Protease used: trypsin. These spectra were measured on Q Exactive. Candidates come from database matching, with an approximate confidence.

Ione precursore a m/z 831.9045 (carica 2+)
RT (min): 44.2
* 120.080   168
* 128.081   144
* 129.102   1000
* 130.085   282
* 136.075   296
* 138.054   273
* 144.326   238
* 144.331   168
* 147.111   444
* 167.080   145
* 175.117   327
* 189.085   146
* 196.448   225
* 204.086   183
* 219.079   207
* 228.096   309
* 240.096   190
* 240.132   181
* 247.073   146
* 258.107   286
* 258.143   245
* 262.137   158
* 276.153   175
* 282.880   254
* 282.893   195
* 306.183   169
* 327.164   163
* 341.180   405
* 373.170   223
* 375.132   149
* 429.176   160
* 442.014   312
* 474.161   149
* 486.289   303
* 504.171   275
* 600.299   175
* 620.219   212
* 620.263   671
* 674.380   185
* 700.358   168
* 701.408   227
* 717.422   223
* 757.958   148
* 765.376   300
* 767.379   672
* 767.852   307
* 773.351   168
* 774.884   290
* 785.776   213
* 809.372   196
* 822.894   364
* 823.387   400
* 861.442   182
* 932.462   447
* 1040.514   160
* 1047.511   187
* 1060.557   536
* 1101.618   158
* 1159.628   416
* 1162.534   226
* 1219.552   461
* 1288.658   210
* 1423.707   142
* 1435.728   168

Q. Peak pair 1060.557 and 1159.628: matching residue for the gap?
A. It works out to 99.071, which fits valine (V) (residue mass 99.068).

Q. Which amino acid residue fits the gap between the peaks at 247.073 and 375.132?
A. The residue matching the gap of 128.059 is glutamine (Q), residue mass 128.059.

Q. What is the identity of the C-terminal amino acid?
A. Lysine, symbol K.

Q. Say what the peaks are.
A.
147.111	y1 +K
276.153	y2 +E
674.380	y5 +LRE
932.462	y7 +EE
1060.557	y8 +K
1159.628	y9 +V
1288.658	y10 +E
247.073	b2 +DM
375.132	b3 +Q
504.171	b4 +E
129.102	y1-H2O
130.085	y1-NH3
258.143	y2-H2O
700.358	y11-NH3(2+)
765.376	y12-H2O(2+)
219.079	a2
822.894	prec-H2O(2+)
823.387	prec-NH3(2+)

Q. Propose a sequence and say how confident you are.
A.
1. DMQEVKEELREEK, probability 99%

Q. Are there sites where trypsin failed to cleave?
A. Cleavage did not occur after K6 and R10; the total is 2.